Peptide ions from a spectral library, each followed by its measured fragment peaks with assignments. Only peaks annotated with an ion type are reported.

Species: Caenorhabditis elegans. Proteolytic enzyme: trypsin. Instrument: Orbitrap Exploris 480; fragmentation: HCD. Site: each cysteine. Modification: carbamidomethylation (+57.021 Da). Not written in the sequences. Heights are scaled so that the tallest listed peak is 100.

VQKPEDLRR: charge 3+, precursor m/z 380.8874
175.118; 22% y1
200.139; 3% a2
211.107; 9% b2-NH3
214.141; 4% y3-NH3++
222.654; 100% y3++
226.155; 1% int(KP)
228.133; 16% b2
257.161; 1% int(QK)
270.192; 2% int(LR)
280.167; 2% y4++
342.128; 6% int(PED)
344.693; 2% y5++
347.864; 2% y8+++
375.205; 2% precursor-NH3+++
384.208; 1% y6-H2O++
384.702; 5% y6-NH3++
393.215; 81% y6++
444.300; 7% y3
448.257; 7% y7-H2O++
448.750; 10% y7-NH3++
457.262; 75% y7++
470.222; 7% int(KPED)
512.287; 8% y8-H2O++
512.779; 30% y8-NH3++
521.291; 34% y8++
542.304; 2% y4-NH3
559.332; 3% y4
611.310; 4% int(PEDLR)
671.345; 3% y5-NH3
697.351; 3% b6
767.412; 5% y6-H2O
768.401; 7% y6-NH3
785.421; 10% y6
Certainty: firm